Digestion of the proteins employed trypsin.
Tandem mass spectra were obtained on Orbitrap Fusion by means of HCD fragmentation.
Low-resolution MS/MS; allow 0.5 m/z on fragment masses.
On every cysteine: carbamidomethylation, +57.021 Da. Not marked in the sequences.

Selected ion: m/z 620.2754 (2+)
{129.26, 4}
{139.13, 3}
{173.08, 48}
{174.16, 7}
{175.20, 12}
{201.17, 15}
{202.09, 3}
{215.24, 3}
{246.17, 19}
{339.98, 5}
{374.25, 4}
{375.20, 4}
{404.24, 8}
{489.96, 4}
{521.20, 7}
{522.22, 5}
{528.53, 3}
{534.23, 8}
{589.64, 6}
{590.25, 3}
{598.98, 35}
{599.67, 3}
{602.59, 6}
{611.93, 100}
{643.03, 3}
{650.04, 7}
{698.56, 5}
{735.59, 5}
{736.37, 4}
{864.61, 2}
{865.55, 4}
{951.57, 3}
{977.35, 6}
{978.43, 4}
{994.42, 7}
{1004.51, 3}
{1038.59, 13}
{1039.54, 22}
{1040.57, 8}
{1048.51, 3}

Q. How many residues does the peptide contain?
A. 9 residues long.

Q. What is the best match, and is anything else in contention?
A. [+43.0058]-EMEERFEAR (confidence 90%)

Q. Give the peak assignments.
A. {"b1": 173.08, "y2": 246.17, "y1": 175.20, "y8++ or a4": 534.23, "y6++": 404.24, "b7": 994.42, "b7-NH3": 977.35, "y3": 375.20, "b7-NH3 iso1": 978.43, "b8-NH3": 1048.51}